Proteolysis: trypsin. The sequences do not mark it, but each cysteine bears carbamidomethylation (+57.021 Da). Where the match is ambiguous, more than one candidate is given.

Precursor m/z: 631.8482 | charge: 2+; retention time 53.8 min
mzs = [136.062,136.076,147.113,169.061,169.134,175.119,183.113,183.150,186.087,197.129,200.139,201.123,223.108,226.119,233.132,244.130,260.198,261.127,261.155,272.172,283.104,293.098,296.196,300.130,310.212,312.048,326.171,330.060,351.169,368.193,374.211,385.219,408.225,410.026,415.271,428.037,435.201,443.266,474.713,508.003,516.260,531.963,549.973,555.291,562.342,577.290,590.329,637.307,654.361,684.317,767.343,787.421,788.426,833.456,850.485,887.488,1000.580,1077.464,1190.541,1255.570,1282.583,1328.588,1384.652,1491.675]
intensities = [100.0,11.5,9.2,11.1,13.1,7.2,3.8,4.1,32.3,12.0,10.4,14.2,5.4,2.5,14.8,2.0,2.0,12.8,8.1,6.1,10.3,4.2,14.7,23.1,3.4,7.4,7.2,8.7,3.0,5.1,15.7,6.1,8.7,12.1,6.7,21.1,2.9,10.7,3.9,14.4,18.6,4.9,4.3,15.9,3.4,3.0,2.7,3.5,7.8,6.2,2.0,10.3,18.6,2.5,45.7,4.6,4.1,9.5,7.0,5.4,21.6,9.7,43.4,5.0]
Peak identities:
ion	m/z
y7	850.485
b2	186.087
b3	300.130
y4	555.291
int. PVV	296.196
b2-NH3	169.061
int. PVVF	443.266
b3-NH3	283.104
y1	147.113
y3	408.225
y2	261.155
y5	654.361
int. IPV	310.212
int. PVVFF	590.329
y7-NH3	833.456
y2-NH3	244.130
Candidate sequences:
1) GQNIPVVFFNK (99%)
Mods: none
Monoisotopic mass: 1261.6819 Da
Precursor mass error: -0.0 ppm
Share of listed intensity explained: 28%
Bonds covered: 8 of 10
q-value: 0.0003
Precursor neutral mass: 1261.682 Da
Stretches of unproven order: G1-Q2, P5-V6